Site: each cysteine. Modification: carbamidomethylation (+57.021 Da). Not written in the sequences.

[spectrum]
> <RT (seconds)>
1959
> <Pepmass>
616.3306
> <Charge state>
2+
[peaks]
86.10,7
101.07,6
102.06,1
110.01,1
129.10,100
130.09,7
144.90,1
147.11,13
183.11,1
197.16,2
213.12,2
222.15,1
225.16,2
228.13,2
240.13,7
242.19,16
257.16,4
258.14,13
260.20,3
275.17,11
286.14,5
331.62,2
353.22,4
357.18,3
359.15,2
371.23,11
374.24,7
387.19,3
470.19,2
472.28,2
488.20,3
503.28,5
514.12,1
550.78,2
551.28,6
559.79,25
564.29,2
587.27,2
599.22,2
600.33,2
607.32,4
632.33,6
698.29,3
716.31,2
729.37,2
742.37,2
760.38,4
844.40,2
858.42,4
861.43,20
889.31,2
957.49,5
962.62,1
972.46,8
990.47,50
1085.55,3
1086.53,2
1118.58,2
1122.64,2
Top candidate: LKETQEEVQK
Probability: 99%
Alternative assignments: none in contention
Mods: none
Formula: C52H90N14O20
Monoisotopic mass: 1230.6456 Da
Precursor neutral mass: 1230.647 Da
Explained peaks: {"y1": 147.11, "y2": 275.17, "y3": 374.24, "y4": 503.28, "y5": 632.33, "y6": 760.38, "y7": 861.43, "y8": 990.47, "y9": 1118.58, "y9 2+": 559.79, "b2": 242.19, "b3": 371.23, "b4": 472.28, "b5": 600.33, "b6": 729.37, "b7": 858.42, "b8": 957.49, "b9": 1085.55, "y1-H2O": 129.10, "y1-NH3": 130.09, "y2-H2O": 257.16, "y2-NH3": 258.14, "y6-H2O": 742.37, "y7-NH3": 844.40, "y8-H2O": 972.46, "y9-H2O 2+": 550.78, "y9-NH3 2+": 551.28, "b2-NH3": 225.16, "b3-H2O": 353.22, "p-H2O 2+": 607.32, "VQ internal": 228.13, "EVQ internal": 357.18, "ETQ internal": 359.15, "ETQE internal": 488.20, "imm(L/I)": 86.10, "imm(Q)": 101.07, "imm(E)": 102.06}

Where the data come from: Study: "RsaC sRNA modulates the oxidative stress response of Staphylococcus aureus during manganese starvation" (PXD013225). This one is from Staphylococcus aureus. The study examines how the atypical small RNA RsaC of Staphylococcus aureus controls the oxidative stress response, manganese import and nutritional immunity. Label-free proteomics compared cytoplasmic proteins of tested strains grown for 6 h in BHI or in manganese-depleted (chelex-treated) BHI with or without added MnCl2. Cytoplasmic protein extracts from cells grown 6 h, trypsin digestion, label-free spectral count nanoLC-MS/MS (TripleTOF 5600 or Q Exactive), in triplicate. Experimental condition: material: cytoplasmic proteins; method: label-free nanoLC-MS/MS. Enzymatic digestion was performed using trypsin.